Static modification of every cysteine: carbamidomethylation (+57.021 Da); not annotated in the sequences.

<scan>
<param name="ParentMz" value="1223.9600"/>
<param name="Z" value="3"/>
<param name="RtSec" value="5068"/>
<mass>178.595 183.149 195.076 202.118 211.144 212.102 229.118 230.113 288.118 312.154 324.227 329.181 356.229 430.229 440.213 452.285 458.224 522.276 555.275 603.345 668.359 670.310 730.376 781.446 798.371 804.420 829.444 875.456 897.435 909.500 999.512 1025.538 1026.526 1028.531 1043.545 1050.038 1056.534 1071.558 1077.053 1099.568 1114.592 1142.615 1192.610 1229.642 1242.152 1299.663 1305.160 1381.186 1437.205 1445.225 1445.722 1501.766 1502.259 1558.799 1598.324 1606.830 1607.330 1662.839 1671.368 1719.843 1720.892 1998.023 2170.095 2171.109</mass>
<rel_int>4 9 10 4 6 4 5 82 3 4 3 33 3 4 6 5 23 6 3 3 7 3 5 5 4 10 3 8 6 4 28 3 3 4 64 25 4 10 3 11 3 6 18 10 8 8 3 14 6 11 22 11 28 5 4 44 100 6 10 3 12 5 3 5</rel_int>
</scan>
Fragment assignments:
603.345 → y5
804.420 → y8 +GGS
875.456 → y9 +A
1043.545 → y11 +PA
522.276 → y11^2+
1142.615 → y12 +V
1229.642 → y13 +S
1558.799 → y16 +ETV
1998.023 → y20
999.512 → y20^2+
1050.038 → y21^2+ +T
1099.568 → y22^2+ +V
1192.610 → y23^2+ +W
1242.152 → y24^2+ +V
1299.663 → y25^2+ +D
1381.186 → y26^2+ +Y
1445.225 → y27^2+ +Q
1501.766 → y28^2+ +L
1606.830 → y30^2+ +PI
1720.892 → y32^2+ +VE
230.113 → b2 +TQ
329.181 → b3 +V
458.224 → b4 +E
555.275 → b5 +P
668.359 → b6 +I
781.446 → b7 +L
909.500 → b8 +Q
1056.534 → b18^2+
356.229 → y3-H2O
730.376 → y7-NH3
1025.538 → y11-H2O
1026.526 → y11-NH3
1598.324 → y30-NH3^2+
1662.839 → y31-NH3^2+
212.102 → b2-H2O
312.154 → b3-NH3
440.213 → b4-H2O
1305.160 → b23-H2O^2+
202.118 → a2
430.229 → a4
183.149 → int. PI-CO
211.144 → int. PI
229.118 → int. VE
324.227 → int. PIL
452.285 → int. PILQ
670.310 → int. PGREET
1445.722 → y27^2+ isotope
1502.259 → y28^2+ isotope
1607.330 → y30^2+ isotope
Shortlist:
* TQVEPILQYDVWVTPGREETVSVPAAGGSTQQVK (prob. 99%)
PTMs: none | Chemical formula: C162H257N43O54 | Calculated mass: 3668.8686 Da | Mass error: -2.8 ppm | Explained intensity: 90% | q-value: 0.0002 | Protein match: Uncharacterized protein (NVIE_028080, A0A060HKP0) | Species: Nitrososphaera viennensis | Observed mass: 3668.858 Da

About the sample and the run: Species: Nitrososphaera viennensis EN76. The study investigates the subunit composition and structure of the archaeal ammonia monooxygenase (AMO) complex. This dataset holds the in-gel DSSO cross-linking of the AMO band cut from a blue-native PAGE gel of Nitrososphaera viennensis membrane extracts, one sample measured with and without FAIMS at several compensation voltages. Sample details: strain: EN76; material: membrane protein complex (ammonia monooxygenase band); treatment: DSSO cross-linking; medium: freshwater medium with ammonium chloride and pyruvate, continuous culture; extract: DDM membrane extract, BN-PAGE band 7. enzyme=trypsin. Peptides were fragmented with HCD and the spectra were recorded on Q Exactive HF.